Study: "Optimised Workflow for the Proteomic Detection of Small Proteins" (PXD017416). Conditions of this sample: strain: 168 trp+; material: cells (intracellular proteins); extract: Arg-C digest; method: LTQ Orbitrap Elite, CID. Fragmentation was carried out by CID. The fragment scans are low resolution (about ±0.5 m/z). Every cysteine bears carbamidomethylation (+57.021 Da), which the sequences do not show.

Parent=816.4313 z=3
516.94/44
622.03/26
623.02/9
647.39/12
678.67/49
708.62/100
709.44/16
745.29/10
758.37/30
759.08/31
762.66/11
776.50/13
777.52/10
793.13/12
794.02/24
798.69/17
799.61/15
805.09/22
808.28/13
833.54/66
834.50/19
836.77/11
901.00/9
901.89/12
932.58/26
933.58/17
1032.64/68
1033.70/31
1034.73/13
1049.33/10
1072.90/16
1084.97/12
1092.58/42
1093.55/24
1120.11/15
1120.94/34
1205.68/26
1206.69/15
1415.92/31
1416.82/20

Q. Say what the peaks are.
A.
647.39: y5
776.50: y6
833.54: y7
932.58: y8
1092.58: y9
1205.68: y10
1415.92: y12
708.62: y12++
1049.33: y18++
1084.97: y19++
1120.11: y20++
793.13: y21+++
1032.64: b10
516.94: b10++
622.03: b12++
678.67: b13++
808.28: b15++
836.77: b16++
901.00: b17++
1072.90: b20++
834.50: y7 13C
1033.70: b10 13C
1093.55: y9 13C
1206.69: y10 13C
1416.82: y12 13C

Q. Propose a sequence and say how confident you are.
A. AHAAFKHGIVPIICVGETLEER (0.99)

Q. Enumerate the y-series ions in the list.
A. y5, y6, y7, y8, y9, y10, y12, y18, y19, y20 and y21.

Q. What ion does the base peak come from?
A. The peak at m/z 708.62 comes from y12++, that is, the last 12 residues (PIICVGETLEER), charge 2+.